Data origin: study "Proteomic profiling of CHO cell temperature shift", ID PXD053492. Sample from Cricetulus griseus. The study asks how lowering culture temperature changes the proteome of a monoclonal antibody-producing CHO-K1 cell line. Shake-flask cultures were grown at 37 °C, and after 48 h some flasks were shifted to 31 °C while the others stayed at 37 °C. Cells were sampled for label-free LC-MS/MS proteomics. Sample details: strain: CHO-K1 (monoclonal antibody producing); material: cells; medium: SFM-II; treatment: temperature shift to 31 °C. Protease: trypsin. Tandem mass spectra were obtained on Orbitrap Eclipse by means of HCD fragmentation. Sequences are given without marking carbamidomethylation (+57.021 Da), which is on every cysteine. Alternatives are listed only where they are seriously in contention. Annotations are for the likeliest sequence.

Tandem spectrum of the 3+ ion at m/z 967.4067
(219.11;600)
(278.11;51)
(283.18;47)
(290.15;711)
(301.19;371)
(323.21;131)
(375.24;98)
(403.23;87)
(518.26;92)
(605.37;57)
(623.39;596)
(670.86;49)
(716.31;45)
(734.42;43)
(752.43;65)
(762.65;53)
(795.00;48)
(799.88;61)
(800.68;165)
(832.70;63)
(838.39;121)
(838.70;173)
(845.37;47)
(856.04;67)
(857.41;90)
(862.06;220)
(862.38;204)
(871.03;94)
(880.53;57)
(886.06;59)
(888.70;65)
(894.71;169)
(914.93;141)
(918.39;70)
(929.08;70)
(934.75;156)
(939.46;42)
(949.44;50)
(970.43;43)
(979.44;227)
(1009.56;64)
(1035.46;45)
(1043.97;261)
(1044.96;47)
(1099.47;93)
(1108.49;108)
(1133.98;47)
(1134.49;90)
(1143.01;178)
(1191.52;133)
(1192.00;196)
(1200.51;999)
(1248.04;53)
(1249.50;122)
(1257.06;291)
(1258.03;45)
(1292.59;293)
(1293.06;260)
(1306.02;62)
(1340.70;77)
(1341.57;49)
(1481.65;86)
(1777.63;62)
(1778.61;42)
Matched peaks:
  219.11 b2
  283.18 y3-H2O
  290.15 b3
  301.19 y3
  323.21 internal PPK
  375.24 a4
  403.23 b4
  518.26 b5
  623.39 y6
  670.86 y12^2
  716.31 b7-H3PO4
  734.42 y7-H2O
  752.43 y7
  845.37 b8-H3PO4
  857.41 y15^2
  871.03 y22^3
  880.53 y8
  894.71 y23^3
  914.93 y16^2
  918.39 y24^3
  934.75 prec-H3PO4^3
  970.43 y17-H2O^2
  979.44 y17^2
  1009.56 y9
  1035.46 y18-NH3^2
  1043.97 y18^2
  1099.47 y19-H2O^2
  1108.49 y19^2
  1143.01 y20-H3PO4^2
  1192.00 y20^2
  1200.51 y21-H3PO4^2
  1249.50 y21^2
  1257.06 y22-H3PO4^2
  1292.59 y23-H3PO4^2
  1306.02 y22^2
  1340.70 y12
  1341.57 y23^2
Interpretation: FAALDS[Phospho]EEEDDEETTEEKEPPKPGK [confident, 98%]
PTMs: phosphorylation on S6
Calculated monoisotopic mass: 2899.2172 Da
Cleavages seen: 16 of 24
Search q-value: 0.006
Species: Cricetulus griseus